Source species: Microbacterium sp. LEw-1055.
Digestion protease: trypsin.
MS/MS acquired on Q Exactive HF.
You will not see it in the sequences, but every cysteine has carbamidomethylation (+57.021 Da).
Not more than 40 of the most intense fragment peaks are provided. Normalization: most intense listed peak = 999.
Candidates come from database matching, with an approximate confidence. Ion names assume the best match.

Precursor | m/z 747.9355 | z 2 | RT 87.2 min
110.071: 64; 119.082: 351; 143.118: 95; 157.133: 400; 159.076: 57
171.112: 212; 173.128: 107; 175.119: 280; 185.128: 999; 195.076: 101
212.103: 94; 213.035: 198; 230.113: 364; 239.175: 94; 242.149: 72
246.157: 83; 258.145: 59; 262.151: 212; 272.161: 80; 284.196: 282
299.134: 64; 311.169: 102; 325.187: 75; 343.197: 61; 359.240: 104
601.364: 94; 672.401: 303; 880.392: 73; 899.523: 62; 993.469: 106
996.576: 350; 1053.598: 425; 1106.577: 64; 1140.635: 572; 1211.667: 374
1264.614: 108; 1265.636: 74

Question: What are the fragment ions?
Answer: 175.119 = y1 +R | 246.157 = y2 +A | 359.240 = y3 +I | 601.364 = y5 +LE | 672.401 = y6 +A | 899.523 = y8 +NL | 996.576 = y9 +P | 1053.598 = y10 +G | 1140.635 = y11 +S | 1211.667 = y12 +A | 185.128 = b2 +IA | 284.196 = b3 +V | 157.133 = a2 | 143.118 = internal-AV-CO | 159.076 = internal-AS | 171.112 = internal-AV | 212.103 = internal-PN | 242.149 = internal-AVA | 258.145 = internal-VAS | 325.187 = internal-PNL

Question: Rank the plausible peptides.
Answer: IAVASGPNLALEIAR [99%]

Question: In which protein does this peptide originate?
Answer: Glycerol-3-phosphate dehydrogenase [NAD(P)+] (gpsA, A0A147EY88, Microbacterium testaceum), residues 142 to 156.

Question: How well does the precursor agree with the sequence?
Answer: theoretical_mz=747.9356; error=-0.1 ppm.

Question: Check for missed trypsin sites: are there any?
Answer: It has none.